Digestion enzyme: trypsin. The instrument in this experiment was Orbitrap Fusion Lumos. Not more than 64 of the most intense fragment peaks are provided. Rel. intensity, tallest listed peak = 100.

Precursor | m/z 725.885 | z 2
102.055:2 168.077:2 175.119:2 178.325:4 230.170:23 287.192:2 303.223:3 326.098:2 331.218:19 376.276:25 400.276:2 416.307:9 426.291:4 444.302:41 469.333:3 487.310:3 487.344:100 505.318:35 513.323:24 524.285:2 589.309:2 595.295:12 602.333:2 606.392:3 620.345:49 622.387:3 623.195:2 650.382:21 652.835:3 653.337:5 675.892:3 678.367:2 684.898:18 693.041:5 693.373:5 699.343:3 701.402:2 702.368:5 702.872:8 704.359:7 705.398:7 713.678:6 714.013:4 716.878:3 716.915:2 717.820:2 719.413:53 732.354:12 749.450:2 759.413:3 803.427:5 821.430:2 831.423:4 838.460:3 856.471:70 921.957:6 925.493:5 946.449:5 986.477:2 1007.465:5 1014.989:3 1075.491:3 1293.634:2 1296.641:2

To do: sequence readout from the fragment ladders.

Taking the precursor at m/z 725.885 with its charge of 2+, we get a neutral mass of 1449.755 Da.

From a start of water plus a proton (19.018), the y ions read from the C-terminal end:
y1 376.276: +357.258 = K(+229.16)
y2 505.318: +129.042 = E
y3 620.345: +115.027 = D
y4 719.413: +99.068 = V
y5 856.471: +137.058 = H
y6 1007.465: +150.994 = C(+47.98)
Step from the final y ion to the whole peptide (MH+): 443.30 = a gap consistent with L/I + T, after taking off the terminal +229.16

Beginning at a proton (1.007), read the b ions from the N-terminus:
b1 331.218: +330.211 = T with the terminal +229.16
b2 444.302: +113.084 = L/I
b3 595.295: +150.993 = C(+47.98)
b4 732.354: +137.059 = H
b5 831.423: +99.069 = V
b6 946.449: +115.026 = D
b7 1075.491: +129.042 = E
The gap from the last b ion to the whole peptide (MH+, less water) is 357.26, which corresponds to K(+229.16)

For the matched peptide, (+229.16)-TIC(+47.98)HVDEK(+229.16), the calculated mass is 1449.754 Da. Note that the steps do not separate L from I.

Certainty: very likely, 90%
Marked peaks:
102.055,imm. E
230.170,intact tag
303.223,a1
331.218,b1
376.276,y1
416.307,a2
426.291,b2-H2O
444.302,b2
487.310,y2-H2O
505.318,y2
595.295,b3
602.333,y3-H2O
620.345,y3
701.402,y4-H2O
704.359,a4
716.878,precursor-H2O(2+)
719.413,y4
732.354,b4
803.427,a5
831.423,b5
838.460,y5-H2O
856.471,y5
946.449,b6
1007.465,y6
1075.491,b7